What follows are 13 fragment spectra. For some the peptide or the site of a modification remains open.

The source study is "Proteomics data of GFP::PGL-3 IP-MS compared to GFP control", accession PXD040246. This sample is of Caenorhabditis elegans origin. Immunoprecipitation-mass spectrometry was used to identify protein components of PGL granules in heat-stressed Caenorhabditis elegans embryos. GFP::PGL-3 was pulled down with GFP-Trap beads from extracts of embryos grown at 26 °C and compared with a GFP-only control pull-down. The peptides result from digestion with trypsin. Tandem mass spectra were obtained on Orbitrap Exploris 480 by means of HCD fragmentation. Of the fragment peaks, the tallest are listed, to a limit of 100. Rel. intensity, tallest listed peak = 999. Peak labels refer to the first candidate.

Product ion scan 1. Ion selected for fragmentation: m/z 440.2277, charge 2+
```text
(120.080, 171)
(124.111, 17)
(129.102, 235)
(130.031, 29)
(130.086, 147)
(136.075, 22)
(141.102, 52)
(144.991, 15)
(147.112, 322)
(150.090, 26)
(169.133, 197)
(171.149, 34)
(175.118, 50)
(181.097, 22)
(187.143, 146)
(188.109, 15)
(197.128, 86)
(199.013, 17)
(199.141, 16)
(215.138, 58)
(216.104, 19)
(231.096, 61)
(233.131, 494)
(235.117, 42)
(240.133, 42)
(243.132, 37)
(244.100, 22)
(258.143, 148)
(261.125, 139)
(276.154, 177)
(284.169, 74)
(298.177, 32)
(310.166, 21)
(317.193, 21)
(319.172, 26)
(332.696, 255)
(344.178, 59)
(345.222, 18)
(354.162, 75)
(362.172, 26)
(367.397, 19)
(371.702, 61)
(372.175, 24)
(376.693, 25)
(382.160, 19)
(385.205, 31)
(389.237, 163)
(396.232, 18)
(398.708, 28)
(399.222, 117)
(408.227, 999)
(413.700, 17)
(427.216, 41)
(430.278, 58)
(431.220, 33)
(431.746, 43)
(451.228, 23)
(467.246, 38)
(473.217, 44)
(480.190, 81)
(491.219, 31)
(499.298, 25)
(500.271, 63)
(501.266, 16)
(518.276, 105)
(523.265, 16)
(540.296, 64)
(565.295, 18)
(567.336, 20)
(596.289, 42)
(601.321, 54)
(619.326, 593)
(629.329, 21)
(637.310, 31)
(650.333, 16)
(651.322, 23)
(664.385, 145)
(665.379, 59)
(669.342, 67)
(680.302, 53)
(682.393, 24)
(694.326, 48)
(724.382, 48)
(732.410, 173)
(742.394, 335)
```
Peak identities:
147.112	y1
276.154	y2
389.237	y3
518.276	y4
619.326	y5
310.166	y5++
261.125	b2
362.172	b3
491.219	b4
129.102	y1-H2O
130.086	y1-NH3
258.143	y2-H2O
500.271	y4-H2O
601.321	y5-H2O
197.128	b2-CH4SO
298.177	b3-CH4SO
427.216	b4-CH4SO
540.296	b5-CH4SO
669.342	b6-CH4SO
233.131	a2
408.227	precursor-CH4SO++
431.220	precursor-H2O++
344.178	internal TQ(deam)L
354.162	internal Q(deam)LE-H2O
372.175	internal Q(deam)LE
473.217	internal TQ(deam)LE
Peptide call: IM(ox)TQ(deam)LEK
Confidence in the match: very strong, 98%
Monoisotopic mass: 878.4419 Da
Share of listed intensity explained: 57%
Backbone bonds with an ion: 5 of 6
From protein: Argonaute protein wago-1 (wago-1, Q21770)
Observed mass: 878.441 Da

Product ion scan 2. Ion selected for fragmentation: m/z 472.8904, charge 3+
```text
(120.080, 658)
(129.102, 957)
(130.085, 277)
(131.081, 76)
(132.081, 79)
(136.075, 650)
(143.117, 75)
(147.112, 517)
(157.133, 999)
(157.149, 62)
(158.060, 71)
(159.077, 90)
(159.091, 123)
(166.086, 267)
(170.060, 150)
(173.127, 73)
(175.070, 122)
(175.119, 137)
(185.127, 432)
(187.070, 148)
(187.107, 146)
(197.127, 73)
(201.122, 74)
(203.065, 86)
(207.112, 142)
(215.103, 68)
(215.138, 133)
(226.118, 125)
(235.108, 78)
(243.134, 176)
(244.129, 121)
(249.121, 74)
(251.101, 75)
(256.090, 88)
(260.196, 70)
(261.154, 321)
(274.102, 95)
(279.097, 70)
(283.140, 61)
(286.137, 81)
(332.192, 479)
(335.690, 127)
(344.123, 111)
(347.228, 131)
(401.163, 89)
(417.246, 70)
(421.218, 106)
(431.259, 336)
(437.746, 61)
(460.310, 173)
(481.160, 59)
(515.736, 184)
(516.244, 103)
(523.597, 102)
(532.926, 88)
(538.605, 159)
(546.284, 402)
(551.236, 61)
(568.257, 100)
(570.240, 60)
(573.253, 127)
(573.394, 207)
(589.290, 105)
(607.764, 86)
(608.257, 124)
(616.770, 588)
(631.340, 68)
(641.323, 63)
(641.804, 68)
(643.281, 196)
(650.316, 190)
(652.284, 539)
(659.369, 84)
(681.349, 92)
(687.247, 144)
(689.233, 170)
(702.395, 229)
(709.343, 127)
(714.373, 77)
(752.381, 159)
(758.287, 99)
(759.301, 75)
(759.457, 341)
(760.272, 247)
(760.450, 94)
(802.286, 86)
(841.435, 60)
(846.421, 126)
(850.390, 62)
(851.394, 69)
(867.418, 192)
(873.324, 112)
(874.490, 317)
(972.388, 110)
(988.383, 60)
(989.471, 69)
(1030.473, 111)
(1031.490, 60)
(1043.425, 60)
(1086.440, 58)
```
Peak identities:
147.112	y1
261.154	y2
131.081	y2++
332.192	y3
431.259	y4
546.284	y5
659.369	y6
867.418	y8
1030.473	y9
515.736	y9++
573.253	y10++
616.770	y11++
652.284	y12++
185.127	b2
687.247	b6
758.287	b7
129.102	y1-H2O
130.085	y1-NH3
244.129	y2-NH3
850.390	y8-NH3
607.764	y11-H2O++
608.257	y11-NH3++
643.281	y12-H2O++
157.133	a2
159.077	internal AS
175.070	internal SD-CO
187.107	internal DV-CO
203.065	internal SD
215.103	internal DV
251.101	internal DY-CO
256.090	internal ASD-H2O
274.102	internal ASD
279.097	internal DY
286.137	internal DVA
136.075	Y immonium
Peptide call: LASDYDALDVANK and a sodium ion in place of a proton (+21.982 Da), position not fixed by the fragments
Confidence in the match: strong, 90%
From protein: Large ribosomal subunit protein uL23B (rpl-23A.2, Q20647)
Observed mass: 1415.649 Da

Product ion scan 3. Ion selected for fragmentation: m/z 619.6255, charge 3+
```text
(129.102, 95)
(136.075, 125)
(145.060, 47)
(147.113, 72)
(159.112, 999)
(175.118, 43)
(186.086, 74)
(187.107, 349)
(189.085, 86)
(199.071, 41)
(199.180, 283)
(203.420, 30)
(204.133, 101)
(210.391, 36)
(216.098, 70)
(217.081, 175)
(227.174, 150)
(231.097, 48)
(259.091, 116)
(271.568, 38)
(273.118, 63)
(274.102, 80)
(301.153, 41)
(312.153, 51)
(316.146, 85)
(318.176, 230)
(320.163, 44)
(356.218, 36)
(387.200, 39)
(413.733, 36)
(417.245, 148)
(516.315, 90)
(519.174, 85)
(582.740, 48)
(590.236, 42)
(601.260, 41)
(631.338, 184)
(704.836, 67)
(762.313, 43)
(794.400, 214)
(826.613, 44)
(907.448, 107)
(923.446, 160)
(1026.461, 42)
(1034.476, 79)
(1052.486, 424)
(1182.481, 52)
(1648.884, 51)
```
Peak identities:
147.113	y1
204.133	y2
318.176	y3
417.245	y4
516.315	y5
631.338	y6
794.400	y7
923.446	y8
1052.486	y9
129.102	y1-H2O
187.107	y2-NH3
301.153	y3-NH3
1034.476	y9-H2O
136.075	Y immonium
Peptide call: GEC(cam)LRSVEEYDVVNGK as its M+3 isotope
Confidence in the match: strong, 90%
Monoisotopic mass: 1852.8625 Da
Share of listed intensity explained: 41%
Backbone bonds with an ion: 9 of 15
From protein: BTB domain-containing protein (ivns-1, Q21854)
Observed mass: 1855.855 Da (M+3 peak)

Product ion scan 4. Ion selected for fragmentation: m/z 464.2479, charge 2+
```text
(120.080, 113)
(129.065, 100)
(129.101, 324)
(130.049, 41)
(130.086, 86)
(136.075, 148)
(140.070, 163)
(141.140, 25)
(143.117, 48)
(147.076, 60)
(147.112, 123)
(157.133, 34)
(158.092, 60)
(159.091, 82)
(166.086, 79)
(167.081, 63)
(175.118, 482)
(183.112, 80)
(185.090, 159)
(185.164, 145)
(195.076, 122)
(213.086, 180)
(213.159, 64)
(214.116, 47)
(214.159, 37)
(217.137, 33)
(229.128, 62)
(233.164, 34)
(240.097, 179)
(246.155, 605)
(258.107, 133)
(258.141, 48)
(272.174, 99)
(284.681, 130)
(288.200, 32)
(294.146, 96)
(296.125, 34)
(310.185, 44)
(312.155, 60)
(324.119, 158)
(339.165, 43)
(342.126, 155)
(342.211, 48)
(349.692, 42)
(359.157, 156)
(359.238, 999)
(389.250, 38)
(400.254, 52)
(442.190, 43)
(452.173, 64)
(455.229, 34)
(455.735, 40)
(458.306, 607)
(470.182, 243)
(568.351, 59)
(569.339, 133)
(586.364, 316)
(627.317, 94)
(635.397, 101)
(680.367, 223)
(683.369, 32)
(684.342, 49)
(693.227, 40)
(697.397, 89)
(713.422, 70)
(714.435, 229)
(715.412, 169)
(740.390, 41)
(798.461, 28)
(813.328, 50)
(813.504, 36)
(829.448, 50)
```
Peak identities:
175.118	y1
246.155	y2
359.238	y3
458.306	y4
586.364	y5
715.412	y6
213.086	b2
342.126	b3
470.182	b4
158.092	y1-NH3
229.128	y2-NH3
342.211	y3-NH3
569.339	y5-NH3
697.397	y6-H2O
349.692	y6-NH3++
195.076	b2-H2O
324.119	b3-H2O
452.173	b4-H2O
185.090	a2
442.190	a4
455.735	precursor-NH3++
185.164	internal VL-CO
213.159	internal VL
240.097	internal EQ-H2O
258.107	internal EQ
Peptide call: ET(-h2o)EQVLAR
Confidence in the match: moderate, 70%
Could also be: E(-h2o)TEQVLAR - very weak, 20%
Observed mass: 926.481 Da

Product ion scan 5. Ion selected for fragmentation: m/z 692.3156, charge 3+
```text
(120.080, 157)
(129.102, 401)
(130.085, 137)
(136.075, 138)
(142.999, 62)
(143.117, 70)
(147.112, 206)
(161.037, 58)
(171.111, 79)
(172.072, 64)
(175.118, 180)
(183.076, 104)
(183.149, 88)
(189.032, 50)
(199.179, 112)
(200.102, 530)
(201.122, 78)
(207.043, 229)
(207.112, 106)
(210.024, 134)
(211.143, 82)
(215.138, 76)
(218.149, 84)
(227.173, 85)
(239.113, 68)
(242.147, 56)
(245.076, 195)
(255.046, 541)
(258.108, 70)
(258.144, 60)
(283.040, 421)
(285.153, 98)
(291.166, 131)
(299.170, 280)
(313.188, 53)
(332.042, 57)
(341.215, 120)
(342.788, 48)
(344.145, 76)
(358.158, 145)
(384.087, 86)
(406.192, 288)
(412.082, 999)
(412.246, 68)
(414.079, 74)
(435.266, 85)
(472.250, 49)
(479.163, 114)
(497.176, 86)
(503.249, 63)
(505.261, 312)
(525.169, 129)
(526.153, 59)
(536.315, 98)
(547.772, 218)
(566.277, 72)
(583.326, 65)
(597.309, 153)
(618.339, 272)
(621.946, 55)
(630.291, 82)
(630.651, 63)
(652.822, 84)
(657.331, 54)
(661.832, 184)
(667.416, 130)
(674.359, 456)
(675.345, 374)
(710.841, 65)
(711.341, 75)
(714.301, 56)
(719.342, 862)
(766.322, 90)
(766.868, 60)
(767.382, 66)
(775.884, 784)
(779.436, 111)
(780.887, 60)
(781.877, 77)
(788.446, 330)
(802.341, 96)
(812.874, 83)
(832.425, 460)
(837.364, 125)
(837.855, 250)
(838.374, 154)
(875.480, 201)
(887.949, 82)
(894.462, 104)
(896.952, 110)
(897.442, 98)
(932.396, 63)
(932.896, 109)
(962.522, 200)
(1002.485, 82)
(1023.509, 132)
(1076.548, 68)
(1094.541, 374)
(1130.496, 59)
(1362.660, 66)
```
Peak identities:
147.112	y1
536.315	y4
779.436	y6
894.462	y7
1023.509	y8
1094.541	y9
547.772	y9++
597.309	y10++
661.832	y11++
719.342	y12++
775.884	y13++
832.425	y14++
896.952	y15++
283.040	b2
412.082	b3
525.169	b4
129.102	y1-H2O
130.085	y1-NH3
503.249	y8-H2O++
652.822	y11-H2O++
887.949	y15-H2O++
255.046	a2
384.087	a3
143.117	internal VA-CO
171.111	internal VA
199.179	internal LI-CO
227.173	internal LI
245.076	internal DE
344.145	internal DEV
358.158	internal IDE
120.080	F immonium
Peptide call: C(triox)MELIDEVAEDKDNFKK
Confidence in the match: strong, 90%
Monoisotopic mass: 2073.9235 Da
Share of listed intensity explained: 48%
Backbone bonds with an ion: 12 of 16
From protein: Heat shock protein 90 (hsp-90, Q18688)
Observed mass: 2073.925 Da

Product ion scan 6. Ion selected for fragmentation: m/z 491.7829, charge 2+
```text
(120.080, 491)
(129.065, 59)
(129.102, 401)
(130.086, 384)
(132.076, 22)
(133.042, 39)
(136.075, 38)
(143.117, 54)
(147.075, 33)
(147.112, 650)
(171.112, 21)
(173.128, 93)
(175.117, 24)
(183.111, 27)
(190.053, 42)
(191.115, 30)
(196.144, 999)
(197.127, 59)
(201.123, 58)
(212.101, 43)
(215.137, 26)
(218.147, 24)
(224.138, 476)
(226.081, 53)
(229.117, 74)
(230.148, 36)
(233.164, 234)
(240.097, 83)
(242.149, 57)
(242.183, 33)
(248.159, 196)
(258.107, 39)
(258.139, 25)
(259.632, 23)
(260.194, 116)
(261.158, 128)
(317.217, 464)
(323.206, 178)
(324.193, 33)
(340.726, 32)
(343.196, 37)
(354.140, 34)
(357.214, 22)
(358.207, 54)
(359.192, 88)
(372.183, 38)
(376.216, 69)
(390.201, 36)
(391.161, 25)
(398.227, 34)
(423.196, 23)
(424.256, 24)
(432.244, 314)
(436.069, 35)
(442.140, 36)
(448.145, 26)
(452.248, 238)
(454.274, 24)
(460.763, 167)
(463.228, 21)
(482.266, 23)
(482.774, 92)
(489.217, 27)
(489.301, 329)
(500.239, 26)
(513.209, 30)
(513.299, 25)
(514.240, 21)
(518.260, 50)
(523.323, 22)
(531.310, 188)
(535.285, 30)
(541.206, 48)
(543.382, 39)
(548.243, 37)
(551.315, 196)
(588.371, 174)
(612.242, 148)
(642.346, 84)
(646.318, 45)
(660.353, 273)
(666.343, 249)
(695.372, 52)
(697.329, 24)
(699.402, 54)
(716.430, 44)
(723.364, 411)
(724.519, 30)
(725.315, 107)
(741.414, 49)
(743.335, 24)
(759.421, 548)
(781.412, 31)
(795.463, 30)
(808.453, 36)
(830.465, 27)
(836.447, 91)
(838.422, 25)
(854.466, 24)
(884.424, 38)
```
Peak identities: -
Peptide call: unidentified
Observed mass: 981.551 Da

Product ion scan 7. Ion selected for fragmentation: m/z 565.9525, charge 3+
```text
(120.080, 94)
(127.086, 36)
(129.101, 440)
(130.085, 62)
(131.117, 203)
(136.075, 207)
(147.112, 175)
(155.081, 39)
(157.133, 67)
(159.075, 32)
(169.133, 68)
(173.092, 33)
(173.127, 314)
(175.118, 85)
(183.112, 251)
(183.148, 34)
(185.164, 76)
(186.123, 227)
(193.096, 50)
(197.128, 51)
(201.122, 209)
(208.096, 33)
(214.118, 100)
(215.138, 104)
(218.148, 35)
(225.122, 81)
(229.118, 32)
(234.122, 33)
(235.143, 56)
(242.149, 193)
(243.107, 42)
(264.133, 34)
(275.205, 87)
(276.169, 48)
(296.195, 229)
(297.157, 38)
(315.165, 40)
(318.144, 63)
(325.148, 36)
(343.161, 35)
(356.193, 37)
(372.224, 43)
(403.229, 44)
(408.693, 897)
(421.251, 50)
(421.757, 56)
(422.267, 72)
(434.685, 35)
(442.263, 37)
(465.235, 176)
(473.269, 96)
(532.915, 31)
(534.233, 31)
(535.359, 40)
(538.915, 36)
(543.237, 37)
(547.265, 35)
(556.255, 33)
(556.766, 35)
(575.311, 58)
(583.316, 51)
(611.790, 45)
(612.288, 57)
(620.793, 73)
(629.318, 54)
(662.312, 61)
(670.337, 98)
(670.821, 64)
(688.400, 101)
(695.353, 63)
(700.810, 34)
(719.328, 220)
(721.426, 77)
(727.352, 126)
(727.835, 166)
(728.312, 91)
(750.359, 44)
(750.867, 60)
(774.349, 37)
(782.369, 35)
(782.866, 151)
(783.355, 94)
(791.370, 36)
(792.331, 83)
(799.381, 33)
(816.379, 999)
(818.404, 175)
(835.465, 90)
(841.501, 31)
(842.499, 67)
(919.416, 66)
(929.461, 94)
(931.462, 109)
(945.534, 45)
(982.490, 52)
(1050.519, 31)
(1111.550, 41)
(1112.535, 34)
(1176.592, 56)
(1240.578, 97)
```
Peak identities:
147.112	y1
275.205	y2
535.359	y4
721.426	y6
835.465	y7
982.490	y8
1111.550	y9
1240.578	y10
620.793	y10++
670.337	y11++
727.352	y12++
791.370	y13++
242.149	b2
356.193	b3
129.101	y1-H2O
130.085	y1-NH3
547.265	y9-H2O++
1176.592	y10-CH4SO
611.790	y10-H2O++
612.288	y10-NH3++
695.353	y12-CH4SO++
782.369	y13-H2O++
782.866	y13-NH3++
225.122	b2-NH3
120.080	F immonium
Peptide call: IQNVEEM(ox)NGELFKK as its M+1 isotope
Confidence in the match: very strong, 99%
Monoisotopic mass: 1693.8345 Da
Share of listed intensity explained: 24%
Backbone bonds with an ion: 11 of 13
From protein: Protein sepa-1 (sepa-1, G5EC37)
Observed mass: 1694.836 Da (M+1 peak)

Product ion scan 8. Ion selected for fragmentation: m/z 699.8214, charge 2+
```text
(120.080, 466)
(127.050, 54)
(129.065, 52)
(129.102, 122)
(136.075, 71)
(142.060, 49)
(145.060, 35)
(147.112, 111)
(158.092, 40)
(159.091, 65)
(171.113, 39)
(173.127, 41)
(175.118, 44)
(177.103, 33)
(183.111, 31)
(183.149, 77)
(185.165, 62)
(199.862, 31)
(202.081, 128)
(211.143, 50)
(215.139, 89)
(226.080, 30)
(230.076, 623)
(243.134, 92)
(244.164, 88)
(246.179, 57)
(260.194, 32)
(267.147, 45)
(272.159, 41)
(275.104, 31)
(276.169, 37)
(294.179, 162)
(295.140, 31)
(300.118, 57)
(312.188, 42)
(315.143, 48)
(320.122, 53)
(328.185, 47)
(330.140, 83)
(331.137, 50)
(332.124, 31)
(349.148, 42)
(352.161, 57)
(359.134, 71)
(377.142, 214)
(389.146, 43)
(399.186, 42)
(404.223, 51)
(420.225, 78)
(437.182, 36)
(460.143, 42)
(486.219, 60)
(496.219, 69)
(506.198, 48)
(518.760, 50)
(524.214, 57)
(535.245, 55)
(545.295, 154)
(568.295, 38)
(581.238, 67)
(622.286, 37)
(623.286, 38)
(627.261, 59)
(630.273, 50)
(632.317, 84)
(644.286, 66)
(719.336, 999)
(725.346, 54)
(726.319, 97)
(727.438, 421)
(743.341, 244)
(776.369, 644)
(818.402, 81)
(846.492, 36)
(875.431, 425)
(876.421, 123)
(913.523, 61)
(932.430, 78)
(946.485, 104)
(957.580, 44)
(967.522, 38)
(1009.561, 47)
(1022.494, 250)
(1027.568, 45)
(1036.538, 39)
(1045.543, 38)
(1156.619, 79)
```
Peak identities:
147.112	y1
260.194	y2
420.225	y3
535.245	y4
622.286	y5
719.336	y6
818.402	y7
875.431	y8
1022.494	y9
230.076	b2
377.142	b3
524.214	b4
581.238	b5
129.102	y1-H2O
359.134	b3-H2O
506.198	b4-H2O
145.060	a1
202.081	a2
349.148	a3
496.219	a4
267.147	internal FF-CO
295.140	internal FF
300.118	internal PSD
352.161	internal GFF
389.146	internal DC(cam)L
399.186	internal VPSD
120.080	F immonium
Peptide call: D(cam)GFFGVPSDC(cam)LK
Confidence in the match: moderate, 65%
Could also be: (cam)-DGFFGVPSDC(cam)LK - very weak, 5%
Observed mass: 1397.628 Da

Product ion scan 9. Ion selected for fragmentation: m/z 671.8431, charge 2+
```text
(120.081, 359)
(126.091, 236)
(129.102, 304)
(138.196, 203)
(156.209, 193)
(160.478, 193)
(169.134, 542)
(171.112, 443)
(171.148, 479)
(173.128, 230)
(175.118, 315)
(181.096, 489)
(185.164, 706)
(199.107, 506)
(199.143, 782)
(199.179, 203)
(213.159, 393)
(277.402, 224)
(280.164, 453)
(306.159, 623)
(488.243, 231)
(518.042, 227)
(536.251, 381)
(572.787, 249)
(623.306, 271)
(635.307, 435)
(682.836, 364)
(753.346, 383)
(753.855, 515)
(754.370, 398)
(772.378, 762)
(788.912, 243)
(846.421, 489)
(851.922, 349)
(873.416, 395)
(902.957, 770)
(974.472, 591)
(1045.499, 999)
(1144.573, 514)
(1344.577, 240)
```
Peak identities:
175.118	y1
306.159	y2
536.251	y4
635.307	y5
772.378	y6
873.416	y7
974.472	y8
1045.499	y9
1144.573	y10
572.787	y10++
623.306	y11++
199.107	b2
754.370	y6-H2O
181.096	b2-H2O
280.164	b3-H2O
171.112	a2
Peptide call: PTVATTHVTEMR
Confidence in the match: very strong, 99%
Monoisotopic mass: 1341.6711 Da
Share of listed intensity explained: 47%
Backbone bonds with an ion: 10 of 11
Observed mass: 1341.672 Da

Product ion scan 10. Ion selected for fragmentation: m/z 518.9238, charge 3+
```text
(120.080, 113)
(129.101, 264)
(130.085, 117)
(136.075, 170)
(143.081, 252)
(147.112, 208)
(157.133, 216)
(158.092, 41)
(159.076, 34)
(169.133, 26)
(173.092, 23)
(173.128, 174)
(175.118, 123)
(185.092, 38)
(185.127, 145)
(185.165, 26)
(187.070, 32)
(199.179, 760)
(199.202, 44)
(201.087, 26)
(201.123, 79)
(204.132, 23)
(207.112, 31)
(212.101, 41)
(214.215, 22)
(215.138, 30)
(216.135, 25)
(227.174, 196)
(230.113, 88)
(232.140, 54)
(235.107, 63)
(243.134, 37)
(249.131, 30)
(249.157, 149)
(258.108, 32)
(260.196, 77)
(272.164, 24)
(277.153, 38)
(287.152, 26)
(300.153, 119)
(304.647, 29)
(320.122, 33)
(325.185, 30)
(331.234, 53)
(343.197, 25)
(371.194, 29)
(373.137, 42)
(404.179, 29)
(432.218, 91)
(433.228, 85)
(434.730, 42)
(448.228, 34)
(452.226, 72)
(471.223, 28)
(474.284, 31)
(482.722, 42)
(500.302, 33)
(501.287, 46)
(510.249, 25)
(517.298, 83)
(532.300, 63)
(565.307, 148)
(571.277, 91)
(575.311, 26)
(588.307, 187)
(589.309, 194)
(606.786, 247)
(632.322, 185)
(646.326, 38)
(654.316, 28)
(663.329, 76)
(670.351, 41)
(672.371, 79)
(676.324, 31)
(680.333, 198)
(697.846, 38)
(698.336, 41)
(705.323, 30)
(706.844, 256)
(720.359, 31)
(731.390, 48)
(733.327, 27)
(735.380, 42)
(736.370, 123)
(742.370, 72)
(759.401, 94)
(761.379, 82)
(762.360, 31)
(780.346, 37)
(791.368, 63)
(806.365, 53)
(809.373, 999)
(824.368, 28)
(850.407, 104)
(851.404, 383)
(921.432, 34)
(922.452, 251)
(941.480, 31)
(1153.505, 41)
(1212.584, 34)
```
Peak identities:
147.112	y1
260.196	y2
331.234	y3
517.298	y5
632.322	y6
731.390	y7
571.277	y11++
1212.584	y12
606.786	y12++
663.329	y13++
706.844	y14++
742.370	y15++
143.081	b2
230.113	b3
343.197	b4
824.368	b9
129.101	y1-H2O
130.085	y1-NH3
654.316	y13-H2O++
697.846	y14-H2O++
698.336	y14-NH3++
212.101	b3-H2O
325.185	b4-H2O
705.323	b8-H2O
806.365	b9-H2O
258.108	internal GEA
371.194	internal GEAI
Peptide call: AASLAAESTVDGEAIK with a sodium ion in place of a proton (+21.982 Da); the site is not settled
Confidence in the match: strong, 90%
From protein: Tetratricopeptide SHNi-TPR domain-containing protein (nasp-2, O17687)
Observed mass: 1553.750 Da

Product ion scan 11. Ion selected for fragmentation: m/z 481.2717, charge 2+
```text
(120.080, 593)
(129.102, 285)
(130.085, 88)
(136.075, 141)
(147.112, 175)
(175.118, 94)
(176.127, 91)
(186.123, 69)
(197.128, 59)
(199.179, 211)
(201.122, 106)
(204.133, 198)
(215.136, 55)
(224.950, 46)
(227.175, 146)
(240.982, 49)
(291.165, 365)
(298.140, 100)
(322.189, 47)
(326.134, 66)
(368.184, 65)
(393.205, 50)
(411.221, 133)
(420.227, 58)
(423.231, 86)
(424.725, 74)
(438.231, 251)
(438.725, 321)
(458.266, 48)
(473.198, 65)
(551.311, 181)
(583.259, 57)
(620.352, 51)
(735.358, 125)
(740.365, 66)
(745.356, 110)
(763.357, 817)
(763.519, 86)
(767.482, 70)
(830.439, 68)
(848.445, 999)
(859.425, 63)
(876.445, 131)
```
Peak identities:
147.112	y1
204.133	y2
291.165	y3
438.231	y4
551.311	y5
735.358	y7
368.184	y7++
848.445	y8
424.725	y8++
227.175	b2
411.221	b4
129.102	y1-H2O
130.085	y1-NH3
186.123	y2-H2O
420.227	y4-H2O
830.439	y8-H2O
393.205	b4-H2O
199.179	a2
201.122	internal LS
298.140	internal LSD(-h2o)
120.080	F immonium
Peptide call: LLSD(-h2o)LFSGK
Confidence in the match: weak, 45%
Could also be: LLS(-h2o)DLFSGK - weak, 45%
From protein: Heat shock protein hsp-1 (hsp-1, P09446)
Observed mass: 960.529 Da

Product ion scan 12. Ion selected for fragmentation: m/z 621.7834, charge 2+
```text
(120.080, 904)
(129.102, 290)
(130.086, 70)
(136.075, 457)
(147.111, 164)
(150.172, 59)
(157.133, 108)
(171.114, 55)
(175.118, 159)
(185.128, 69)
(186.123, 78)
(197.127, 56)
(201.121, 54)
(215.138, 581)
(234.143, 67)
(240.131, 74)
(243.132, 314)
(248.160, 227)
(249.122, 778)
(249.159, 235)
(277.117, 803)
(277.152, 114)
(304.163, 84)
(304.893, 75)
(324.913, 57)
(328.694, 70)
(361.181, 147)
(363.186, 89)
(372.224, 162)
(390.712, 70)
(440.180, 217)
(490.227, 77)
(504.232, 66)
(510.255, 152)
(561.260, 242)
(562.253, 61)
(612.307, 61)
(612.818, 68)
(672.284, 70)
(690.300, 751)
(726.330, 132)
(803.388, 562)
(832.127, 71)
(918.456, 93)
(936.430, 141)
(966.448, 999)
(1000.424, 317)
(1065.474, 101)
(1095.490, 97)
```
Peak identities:
175.118	y1
361.181	y2
490.227	y3
561.260	y4
690.300	y5
803.388	y6
966.448	y7
1095.490	y8
277.117	b2
440.180	b3
249.122	a2
215.138	internal IE-CO
243.132	internal IE
249.159	internal YI-CO
277.152	internal YI
120.080	F immonium
136.075	Y immonium
Peptide call: FEYIEAEE(cam)R
Confidence in the match: weak, 60%
Could also be: FEYIEAE(cam)ER - very weak, 15%
Observed mass: 1241.552 Da

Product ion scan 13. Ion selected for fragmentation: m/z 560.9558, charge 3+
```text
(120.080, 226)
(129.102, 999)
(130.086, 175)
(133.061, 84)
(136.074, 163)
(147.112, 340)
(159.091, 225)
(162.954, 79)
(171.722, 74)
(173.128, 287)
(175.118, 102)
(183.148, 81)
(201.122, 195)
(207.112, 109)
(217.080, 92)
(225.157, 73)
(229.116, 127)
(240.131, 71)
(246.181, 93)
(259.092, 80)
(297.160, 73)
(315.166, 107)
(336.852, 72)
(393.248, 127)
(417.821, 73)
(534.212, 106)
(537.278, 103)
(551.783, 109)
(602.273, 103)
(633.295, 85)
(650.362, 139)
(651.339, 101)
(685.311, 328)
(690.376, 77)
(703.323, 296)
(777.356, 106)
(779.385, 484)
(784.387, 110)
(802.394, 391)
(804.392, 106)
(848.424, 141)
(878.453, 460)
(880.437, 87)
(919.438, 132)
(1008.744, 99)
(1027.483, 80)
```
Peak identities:
147.112	y1
246.181	y2
393.248	y3
650.362	y5
779.385	y6
878.453	y7
602.273	b5
703.323	b6
802.394	b7
129.102	y1-H2O
130.086	y1-NH3
240.131	b2-NH3
120.080	b2-H2O++
685.311	b6-H2O
784.387	b7-H2O
173.128	internal TV-CO
201.122	internal TV
217.080	internal SE
229.116	internal VE
259.092	internal EE
Peptide call: KQSEETVVEEQFVK as its M+1 isotope
Confidence in the match: very strong, 99%
Monoisotopic mass: 1678.8414 Da
Share of listed intensity explained: 66%
Backbone bonds with an ion: 8 of 13
From protein: KH domain-containing protein akap-1 (akap-1, Q09285)
Observed mass: 1679.846 Da (M+1 peak)